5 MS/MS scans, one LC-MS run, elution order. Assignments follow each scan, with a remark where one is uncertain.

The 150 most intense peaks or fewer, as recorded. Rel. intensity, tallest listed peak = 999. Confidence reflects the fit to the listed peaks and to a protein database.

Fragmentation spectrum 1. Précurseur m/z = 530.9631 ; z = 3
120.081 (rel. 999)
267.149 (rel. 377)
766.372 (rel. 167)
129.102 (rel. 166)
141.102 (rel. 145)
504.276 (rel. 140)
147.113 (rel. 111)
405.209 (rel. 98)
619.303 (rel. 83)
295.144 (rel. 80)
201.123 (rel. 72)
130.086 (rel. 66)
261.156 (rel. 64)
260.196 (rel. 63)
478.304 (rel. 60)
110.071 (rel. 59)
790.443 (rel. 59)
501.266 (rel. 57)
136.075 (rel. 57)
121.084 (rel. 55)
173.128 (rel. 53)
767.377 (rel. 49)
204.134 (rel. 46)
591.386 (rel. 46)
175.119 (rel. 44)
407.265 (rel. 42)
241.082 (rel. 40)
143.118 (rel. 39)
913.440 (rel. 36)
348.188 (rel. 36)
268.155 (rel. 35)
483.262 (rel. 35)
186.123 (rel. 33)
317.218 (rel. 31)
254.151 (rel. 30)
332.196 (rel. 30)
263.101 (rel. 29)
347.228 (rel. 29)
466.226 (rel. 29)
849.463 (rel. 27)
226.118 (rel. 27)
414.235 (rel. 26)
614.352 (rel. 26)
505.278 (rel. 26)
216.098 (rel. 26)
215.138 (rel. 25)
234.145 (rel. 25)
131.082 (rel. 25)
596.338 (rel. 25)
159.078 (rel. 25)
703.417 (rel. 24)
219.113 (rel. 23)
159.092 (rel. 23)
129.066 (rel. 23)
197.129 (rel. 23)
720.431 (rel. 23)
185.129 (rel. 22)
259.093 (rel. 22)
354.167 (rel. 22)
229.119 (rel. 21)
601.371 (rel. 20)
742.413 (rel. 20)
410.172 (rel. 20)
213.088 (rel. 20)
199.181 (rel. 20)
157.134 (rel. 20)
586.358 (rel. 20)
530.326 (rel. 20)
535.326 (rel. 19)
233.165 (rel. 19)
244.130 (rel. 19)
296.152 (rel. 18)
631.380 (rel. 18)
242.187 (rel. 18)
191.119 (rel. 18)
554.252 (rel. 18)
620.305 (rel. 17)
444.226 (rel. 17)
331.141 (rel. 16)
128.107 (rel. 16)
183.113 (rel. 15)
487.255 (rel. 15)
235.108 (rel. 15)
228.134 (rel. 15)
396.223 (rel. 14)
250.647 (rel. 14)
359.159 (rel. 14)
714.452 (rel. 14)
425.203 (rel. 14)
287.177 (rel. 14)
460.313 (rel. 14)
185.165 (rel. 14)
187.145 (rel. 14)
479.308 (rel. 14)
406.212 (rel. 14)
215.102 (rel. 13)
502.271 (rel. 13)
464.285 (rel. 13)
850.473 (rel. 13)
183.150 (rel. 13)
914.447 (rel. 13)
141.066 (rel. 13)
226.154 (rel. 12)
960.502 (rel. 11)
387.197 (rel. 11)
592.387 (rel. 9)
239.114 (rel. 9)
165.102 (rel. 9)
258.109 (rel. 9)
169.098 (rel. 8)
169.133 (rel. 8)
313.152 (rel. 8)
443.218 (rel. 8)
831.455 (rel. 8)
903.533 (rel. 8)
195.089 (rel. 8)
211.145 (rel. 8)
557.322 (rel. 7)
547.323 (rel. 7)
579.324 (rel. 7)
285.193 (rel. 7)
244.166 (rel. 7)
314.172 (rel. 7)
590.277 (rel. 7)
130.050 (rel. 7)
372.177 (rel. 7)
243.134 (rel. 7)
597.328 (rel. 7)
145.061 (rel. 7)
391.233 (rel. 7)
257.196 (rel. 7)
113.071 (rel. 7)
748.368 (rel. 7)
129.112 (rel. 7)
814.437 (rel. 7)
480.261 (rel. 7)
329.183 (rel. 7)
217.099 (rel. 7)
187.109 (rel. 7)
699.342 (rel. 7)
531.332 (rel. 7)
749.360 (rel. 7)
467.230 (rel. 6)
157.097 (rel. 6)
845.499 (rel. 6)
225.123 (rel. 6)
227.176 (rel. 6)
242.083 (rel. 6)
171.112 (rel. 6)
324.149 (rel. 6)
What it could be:
1. [Carbamidomethyl]-KVESLQEEIAFLK (prob. 75%)
2. K[Carbamidomethyl]VESLQEEIAFLK (prob. 10%)
These differ only in where the modification sits.
Identified fragments, assuming the first: 147.113 y1+, 260.196 y2+, 407.265 y3+, 204.134 y3++, 478.304 y4+, 591.386 y5+, 720.431 y6+, 849.463 y7+, 186.123 b1+, 285.193 b2+, 414.235 b3+, 501.266 b4+, 614.352 b5+, 742.413 b6+, 129.102 y1-H2O+, 130.086 y1-NH3+, 242.187 y2-H2O+, 831.455 y7-H2O+, 960.502 y8-NH3+, 480.261 y8-H2O++, 396.223 b3-H2O+, 596.338 b5-H2O+, 597.328 b5-NH3+, 257.196 a2+, 586.358 a5+, 314.172 int(EIA), 329.183 int(SLQ), 332.196 int(IAF), 354.167 int(EEI-H2O), 372.177 int(EEI), 120.081 F immonium, 121.084 F immonium iso1, 479.308 y4+ iso1, 502.271 b4+ iso1, 592.387 y5+ iso1, 850.473 y7+ iso1

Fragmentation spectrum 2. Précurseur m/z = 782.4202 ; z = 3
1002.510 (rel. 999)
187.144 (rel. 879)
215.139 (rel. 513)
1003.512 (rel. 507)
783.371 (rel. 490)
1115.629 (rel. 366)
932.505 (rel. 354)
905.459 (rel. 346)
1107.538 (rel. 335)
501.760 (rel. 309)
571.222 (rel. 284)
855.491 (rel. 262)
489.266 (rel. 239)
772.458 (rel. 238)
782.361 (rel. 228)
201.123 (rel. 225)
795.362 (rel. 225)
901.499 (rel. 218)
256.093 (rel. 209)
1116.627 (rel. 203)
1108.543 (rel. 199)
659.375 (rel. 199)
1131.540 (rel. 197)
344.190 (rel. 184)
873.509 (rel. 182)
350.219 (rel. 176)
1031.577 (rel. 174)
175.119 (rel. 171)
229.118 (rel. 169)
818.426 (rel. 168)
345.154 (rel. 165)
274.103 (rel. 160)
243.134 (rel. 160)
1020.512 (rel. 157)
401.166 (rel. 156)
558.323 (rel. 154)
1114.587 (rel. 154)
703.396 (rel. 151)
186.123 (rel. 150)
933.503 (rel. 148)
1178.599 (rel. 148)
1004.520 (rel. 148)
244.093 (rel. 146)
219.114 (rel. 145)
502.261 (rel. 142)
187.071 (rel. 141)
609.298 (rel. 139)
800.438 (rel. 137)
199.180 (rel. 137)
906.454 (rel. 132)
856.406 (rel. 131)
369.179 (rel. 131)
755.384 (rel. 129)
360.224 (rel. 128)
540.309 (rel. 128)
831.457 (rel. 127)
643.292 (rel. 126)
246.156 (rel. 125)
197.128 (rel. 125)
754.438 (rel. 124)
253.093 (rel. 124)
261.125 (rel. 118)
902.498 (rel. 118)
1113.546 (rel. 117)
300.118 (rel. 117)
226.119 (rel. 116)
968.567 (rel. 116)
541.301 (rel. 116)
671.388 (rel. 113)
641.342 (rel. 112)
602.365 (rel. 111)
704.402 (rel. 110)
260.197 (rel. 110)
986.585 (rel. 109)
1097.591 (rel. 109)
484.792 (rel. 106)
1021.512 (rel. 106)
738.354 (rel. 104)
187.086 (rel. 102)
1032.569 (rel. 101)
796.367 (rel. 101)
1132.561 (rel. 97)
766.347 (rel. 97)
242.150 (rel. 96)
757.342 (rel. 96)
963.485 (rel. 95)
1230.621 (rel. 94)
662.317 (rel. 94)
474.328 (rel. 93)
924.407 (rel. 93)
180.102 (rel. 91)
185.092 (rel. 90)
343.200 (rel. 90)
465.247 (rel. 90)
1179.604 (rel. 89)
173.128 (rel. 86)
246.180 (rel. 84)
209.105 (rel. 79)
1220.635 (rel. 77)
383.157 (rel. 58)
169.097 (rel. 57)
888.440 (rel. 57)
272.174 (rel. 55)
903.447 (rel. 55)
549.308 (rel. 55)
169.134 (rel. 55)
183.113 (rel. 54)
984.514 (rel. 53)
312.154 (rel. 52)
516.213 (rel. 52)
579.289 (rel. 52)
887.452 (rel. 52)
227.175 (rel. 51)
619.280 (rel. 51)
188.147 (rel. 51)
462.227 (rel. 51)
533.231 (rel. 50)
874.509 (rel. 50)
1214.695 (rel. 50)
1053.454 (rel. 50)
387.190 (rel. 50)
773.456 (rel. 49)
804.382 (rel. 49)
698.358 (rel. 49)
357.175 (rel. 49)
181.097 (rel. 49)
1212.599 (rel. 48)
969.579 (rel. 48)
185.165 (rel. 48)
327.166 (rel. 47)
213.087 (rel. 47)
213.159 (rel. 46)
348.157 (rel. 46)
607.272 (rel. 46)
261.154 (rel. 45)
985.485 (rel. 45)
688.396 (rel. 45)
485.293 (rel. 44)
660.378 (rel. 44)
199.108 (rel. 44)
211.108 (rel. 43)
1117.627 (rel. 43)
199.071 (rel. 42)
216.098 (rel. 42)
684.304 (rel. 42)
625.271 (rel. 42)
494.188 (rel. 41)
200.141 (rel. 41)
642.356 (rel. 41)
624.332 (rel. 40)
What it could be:
1. TLTGK[Carbamidomethyl]TITLEVEPSDTIENVK (prob. 65%)
2. [Carbamidomethyl]-TLTGKTITLEVEPSDTIENVK (prob. 5%)
These differ only in where the modification sits.
Identified fragments, assuming the first: 246.180 y2+, 360.224 y3+, 489.266 y4+, 703.396 y6+, 818.426 y7+, 905.459 y8+, 1002.510 y9+, 501.760 y9++, 1131.540 y10+, 1230.621 y11+, 215.139 b2+, 558.323 b5+, 659.375 b6+, 772.458 b7+, 873.509 b8+, 986.585 b9+, 1115.629 b10+, 1214.695 b11+, 343.200 y3-NH3+, 887.452 y8-H2O+, 888.440 y8-NH3+, 985.485 y9-NH3+, 1113.546 y10-H2O+, 1212.599 y11-H2O+, 197.128 b2-H2O+, 540.309 b5-H2O+, 541.301 b5-NH3+, 754.438 b7-H2O+, 855.491 b8-H2O+, 968.567 b9-H2O+, 484.792 b9-H2O++, 549.308 b10-H2O++, 187.144 a2+, 185.092 int(PS), 201.123 int(EV-CO), 211.108 int(EV-H2O), 216.098 int(EN-CO), 229.118 int(EV), 243.134 int(LE), 244.093 int(EN), 300.118 int(PSD), 344.190 int(TGK[Carbamidomethyl]), 357.175 int(IEN), 401.166 int(PSDT), 643.292 int(PSDTIE), 188.147 a2+ iso1, 485.293 b9-H2O++ iso1, 502.261 y9++ iso1, 660.378 b6+ iso1, 704.402 y6+ iso1, 773.456 b7+ iso1, 874.509 b8+ iso1, 906.454 y8+ iso1, 969.579 b9-H2O+ iso1, 1003.512 y9+ iso1, 1004.520 y9+ iso2, 1116.627 b10+ iso1, 1117.627 b10+ iso2

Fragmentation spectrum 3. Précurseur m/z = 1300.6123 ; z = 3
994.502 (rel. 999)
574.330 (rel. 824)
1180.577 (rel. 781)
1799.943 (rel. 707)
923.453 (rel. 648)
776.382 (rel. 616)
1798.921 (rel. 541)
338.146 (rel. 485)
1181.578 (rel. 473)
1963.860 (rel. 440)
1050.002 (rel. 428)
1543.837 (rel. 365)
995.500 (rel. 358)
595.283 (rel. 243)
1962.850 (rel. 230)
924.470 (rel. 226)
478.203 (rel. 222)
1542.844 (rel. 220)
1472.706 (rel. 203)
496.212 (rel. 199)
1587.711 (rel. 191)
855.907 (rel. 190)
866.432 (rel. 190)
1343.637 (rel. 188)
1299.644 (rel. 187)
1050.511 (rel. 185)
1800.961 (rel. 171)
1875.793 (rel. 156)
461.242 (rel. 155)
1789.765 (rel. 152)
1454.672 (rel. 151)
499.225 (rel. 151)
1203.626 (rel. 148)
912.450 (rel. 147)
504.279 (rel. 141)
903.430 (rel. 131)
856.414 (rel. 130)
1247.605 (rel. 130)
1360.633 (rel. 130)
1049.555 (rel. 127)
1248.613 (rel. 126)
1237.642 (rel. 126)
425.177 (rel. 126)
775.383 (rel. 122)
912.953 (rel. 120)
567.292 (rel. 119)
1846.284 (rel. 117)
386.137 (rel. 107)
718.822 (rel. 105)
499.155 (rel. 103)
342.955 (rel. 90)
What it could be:
1. AHESAVTGLSLHATGDYLLSSSDDQYWAFSDIQTGR selected as M+1 (prob. 60%)
2. AHESAVTGLSLHATGDYLLSSSDDQ[Deamidated]YWAFSDIQTGR (prob. 25%)
Either deamidation, or the instrument picked a heavier isotope.
Identified fragments, assuming the first: 461.242 y4+, 574.330 y5+, 776.382 y7+, 923.453 y8+, 994.502 y9+, 1180.577 y10+, 1343.637 y11+, 1875.793 y16+, 1962.850 y17+, 338.146 b3+, 425.177 b4+, 496.212 b5+, 595.283 b6+, 866.432 b9+, 1203.626 b12+, 855.907 b17++, 912.450 b18++, 1454.672 y12-NH3+, 478.203 b5-H2O+, 903.430 b18-H2O++, 567.292 a6+, 856.414 b17++ iso1, 912.953 b18++ iso1, 995.500 y9+ iso1, 1181.578 y10+ iso1, 1963.860 y17+ iso1

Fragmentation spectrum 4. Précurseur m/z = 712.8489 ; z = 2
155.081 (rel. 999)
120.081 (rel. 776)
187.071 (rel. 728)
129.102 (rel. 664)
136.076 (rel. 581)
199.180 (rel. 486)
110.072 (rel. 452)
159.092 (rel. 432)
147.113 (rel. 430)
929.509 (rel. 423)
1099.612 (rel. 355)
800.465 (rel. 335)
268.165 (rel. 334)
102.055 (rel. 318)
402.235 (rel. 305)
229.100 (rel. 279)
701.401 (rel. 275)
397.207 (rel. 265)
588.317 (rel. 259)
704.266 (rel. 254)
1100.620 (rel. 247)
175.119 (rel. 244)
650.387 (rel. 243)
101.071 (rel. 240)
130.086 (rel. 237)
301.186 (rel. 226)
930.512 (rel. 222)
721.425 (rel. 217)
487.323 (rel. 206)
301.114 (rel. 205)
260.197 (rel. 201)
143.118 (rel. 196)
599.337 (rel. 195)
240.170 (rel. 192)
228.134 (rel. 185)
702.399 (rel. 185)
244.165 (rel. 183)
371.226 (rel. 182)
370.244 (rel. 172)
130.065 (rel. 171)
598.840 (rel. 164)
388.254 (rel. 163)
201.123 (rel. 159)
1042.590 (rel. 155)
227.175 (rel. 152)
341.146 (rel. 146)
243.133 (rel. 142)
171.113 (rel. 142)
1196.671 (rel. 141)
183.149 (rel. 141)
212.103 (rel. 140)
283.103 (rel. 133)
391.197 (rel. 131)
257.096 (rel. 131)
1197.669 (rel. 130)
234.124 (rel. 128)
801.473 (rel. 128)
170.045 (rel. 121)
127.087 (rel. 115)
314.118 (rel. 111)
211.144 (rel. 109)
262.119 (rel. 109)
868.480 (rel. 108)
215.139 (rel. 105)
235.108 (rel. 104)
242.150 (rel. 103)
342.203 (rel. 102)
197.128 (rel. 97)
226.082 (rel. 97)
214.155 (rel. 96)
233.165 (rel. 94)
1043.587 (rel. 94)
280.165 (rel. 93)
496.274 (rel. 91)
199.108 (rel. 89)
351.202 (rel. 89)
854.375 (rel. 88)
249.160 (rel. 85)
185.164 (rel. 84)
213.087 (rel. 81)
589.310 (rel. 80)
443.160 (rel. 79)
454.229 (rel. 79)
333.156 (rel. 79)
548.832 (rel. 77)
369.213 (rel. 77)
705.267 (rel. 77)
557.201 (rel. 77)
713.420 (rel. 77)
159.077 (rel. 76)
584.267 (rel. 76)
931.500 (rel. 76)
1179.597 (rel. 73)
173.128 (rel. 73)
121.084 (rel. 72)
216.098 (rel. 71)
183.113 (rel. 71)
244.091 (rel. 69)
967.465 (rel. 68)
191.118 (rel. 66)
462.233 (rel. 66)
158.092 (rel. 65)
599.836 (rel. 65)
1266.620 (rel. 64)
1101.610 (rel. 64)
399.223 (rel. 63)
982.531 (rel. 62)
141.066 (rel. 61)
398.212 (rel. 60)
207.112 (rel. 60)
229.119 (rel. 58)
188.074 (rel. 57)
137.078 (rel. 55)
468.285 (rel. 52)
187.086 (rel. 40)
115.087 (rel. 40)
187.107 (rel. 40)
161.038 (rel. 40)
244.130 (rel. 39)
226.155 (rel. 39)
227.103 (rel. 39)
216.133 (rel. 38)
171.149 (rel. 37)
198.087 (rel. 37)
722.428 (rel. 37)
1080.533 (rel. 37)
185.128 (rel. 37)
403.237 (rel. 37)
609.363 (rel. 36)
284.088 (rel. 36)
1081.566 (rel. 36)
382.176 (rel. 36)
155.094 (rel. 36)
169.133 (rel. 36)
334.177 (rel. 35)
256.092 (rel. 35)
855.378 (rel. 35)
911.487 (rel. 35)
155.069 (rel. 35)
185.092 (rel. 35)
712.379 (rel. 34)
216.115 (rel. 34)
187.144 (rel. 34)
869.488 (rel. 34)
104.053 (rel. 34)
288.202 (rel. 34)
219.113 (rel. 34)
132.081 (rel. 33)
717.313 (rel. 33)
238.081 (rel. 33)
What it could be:
1. C[Pyro-carbamidomethyl]IGENFAYVQIK (prob. 75%)
Identified fragments: 147.113 y1+, 260.197 y2+, 388.254 y3+, 487.323 y4+, 650.387 y5+, 721.425 y6+, 982.531 y8+, 257.096 b2+, 314.118 b3+, 443.160 b4+, 557.201 b5+, 704.266 b6+, 129.102 y1-H2O+, 130.086 y1-NH3+, 370.244 y3-H2O+, 371.226 y3-NH3+, 229.100 a2+, 283.103 int(GEN-H2O), 301.114 int(GEN), 333.156 int(NFA), 334.177 int(AYV), 382.176 int(FAY), 391.197 int(YVQ), 462.233 int(AYVQ), 101.071 Q immonium, 102.055 E immonium, 120.081 F immonium, 136.076 Y immonium, 121.084 F immonium iso1, 137.078 Y immonium iso1, 705.267 b6+ iso1, 722.428 y6+ iso1

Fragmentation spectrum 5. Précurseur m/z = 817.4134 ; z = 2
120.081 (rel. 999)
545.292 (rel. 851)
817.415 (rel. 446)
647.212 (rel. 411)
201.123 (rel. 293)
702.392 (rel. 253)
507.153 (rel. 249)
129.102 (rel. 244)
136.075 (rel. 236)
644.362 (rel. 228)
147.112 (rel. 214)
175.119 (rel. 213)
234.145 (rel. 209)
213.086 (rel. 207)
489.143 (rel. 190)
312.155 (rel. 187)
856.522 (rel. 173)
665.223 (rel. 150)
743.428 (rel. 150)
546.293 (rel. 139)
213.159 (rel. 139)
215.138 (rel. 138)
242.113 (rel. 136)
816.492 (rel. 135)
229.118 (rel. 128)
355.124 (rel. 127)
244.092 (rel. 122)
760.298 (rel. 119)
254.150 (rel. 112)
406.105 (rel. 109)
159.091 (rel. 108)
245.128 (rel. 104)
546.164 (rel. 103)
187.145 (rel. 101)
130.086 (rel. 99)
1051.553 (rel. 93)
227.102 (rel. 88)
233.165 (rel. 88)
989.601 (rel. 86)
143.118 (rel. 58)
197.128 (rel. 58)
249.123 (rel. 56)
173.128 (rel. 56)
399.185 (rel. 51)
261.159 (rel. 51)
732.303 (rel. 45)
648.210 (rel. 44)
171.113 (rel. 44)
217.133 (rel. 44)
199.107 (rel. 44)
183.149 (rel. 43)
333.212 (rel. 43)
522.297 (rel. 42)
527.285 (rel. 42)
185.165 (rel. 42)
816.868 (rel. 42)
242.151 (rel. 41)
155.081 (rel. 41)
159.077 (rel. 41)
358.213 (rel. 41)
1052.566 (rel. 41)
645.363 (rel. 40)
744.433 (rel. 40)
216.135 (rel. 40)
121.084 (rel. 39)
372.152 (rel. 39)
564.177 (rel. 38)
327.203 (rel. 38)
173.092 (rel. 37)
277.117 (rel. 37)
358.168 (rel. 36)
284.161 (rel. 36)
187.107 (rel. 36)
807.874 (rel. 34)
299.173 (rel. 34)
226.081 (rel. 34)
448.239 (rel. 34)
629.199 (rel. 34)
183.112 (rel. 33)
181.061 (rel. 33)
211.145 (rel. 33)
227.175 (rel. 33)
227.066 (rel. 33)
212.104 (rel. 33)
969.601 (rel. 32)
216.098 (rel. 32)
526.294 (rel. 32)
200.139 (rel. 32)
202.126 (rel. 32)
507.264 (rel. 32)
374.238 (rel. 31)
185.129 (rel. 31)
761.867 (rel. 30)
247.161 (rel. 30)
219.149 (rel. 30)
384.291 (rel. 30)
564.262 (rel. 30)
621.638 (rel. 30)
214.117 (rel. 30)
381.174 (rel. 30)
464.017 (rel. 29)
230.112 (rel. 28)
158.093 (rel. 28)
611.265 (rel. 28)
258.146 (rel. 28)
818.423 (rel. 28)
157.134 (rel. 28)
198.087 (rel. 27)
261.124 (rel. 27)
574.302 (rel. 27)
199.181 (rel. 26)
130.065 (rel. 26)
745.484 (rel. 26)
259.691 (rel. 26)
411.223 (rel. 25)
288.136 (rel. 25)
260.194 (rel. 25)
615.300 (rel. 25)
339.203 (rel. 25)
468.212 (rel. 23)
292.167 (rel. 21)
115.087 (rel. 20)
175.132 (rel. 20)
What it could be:
1. C[Pyro-carbamidomethyl]DFTGTLIVVPDVSK (prob. 70%)
Identified fragments: 147.112 y1+, 234.145 y2+, 333.212 y3+, 448.239 y4+, 545.292 y5+, 644.362 y6+, 743.428 y7+, 969.601 y9+, 406.105 b3+, 507.153 b4+, 564.177 b5+, 665.223 b6+, 129.102 y1-H2O+, 130.086 y1-NH3+, 216.135 y2-H2O+, 527.285 y5-H2O+, 489.143 b4-H2O+, 546.164 b5-H2O+, 647.212 b6-H2O+, 760.298 b7-H2O+, 159.077 int(TG), 185.165 int(IV-CO), 187.107 int(VS), 187.145 int(TL-CO), 197.128 int(VP), 199.181 int(LI-CO), 213.086 int(PD), 213.159 int(IV), 215.138 int(TL), 227.175 int(LI), 249.123 int(FT), 312.155 int(VPD), 399.185 int(PDVS), 411.223 int(VVPD), 120.081 F immonium, 121.084 F immonium iso1, 546.293 y5+ iso1, 645.363 y6+ iso1, 648.210 b6-H2O+ iso1, 744.433 y7+ iso1

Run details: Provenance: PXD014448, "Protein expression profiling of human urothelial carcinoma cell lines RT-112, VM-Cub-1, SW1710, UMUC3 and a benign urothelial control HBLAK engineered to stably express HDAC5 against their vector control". Biological source: Homo sapiens. Conditions of this sample: strain: UM-UC-3; material: cultured cells; genotype: HDAC5 overexpression (lentiviral); health: urothelial carcinoma; medium: DMEM GlutaMAX with 10% fetal calf serum. Cleaved with trypsin. Setup: Q Exactive, HCD.